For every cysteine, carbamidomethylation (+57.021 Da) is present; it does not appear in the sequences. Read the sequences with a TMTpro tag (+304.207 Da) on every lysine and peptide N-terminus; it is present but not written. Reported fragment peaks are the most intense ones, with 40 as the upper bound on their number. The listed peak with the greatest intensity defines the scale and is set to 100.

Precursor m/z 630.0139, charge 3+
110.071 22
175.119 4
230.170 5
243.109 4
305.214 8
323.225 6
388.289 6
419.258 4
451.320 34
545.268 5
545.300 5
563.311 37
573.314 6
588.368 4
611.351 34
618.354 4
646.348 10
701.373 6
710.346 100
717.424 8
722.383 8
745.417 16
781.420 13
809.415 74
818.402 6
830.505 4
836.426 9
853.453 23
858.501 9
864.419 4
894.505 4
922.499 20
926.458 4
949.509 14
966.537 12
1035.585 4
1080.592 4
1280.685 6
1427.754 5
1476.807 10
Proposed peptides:
* NSGM[Oxidation]VILNQCK | almost certain
Calculated mass: 1887.0203 Da
Precursor error: -0.2 ppm
Intensity explained: 79%
Bonds covered: 8 of 10
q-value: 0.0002
Precursor neutral mass: 1887.020 Da
Order taken from the database: S2-G3, N8-Q9
Assignments: 451.320 [y1]; 611.351 [y2]; 853.453 [y4]; 966.537 [y5]; 419.258 [b1]; 563.311 [b3]; 710.346 [b4]; 809.415 [b5]; 922.499 [b6]; 1035.585 [b7]; 722.383 [y3-NH3]; 836.426 [y4-NH3]; 949.509 [y5-NH3]; 545.300 [b3-H2O]; 646.348 [b4-CH4SO]; 745.417 [b5-CH4SO]; 858.501 [b6-CH4SO]; 781.420 [a5]; 894.505 [a6]; 243.109 [int. NQ]; 305.214 [whole tag]

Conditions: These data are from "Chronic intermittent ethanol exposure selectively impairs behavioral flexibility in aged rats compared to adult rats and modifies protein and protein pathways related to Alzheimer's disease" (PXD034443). Origin (species): Rattus norvegicus. The sample: material: hippocampus; time: aged (70 weeks old at start); tmt mix: ethanol gavage and water gavage rats; fraction: 7. The proteins underwent trypsin digestion. Instrument of acquisition: Q Exactive HF.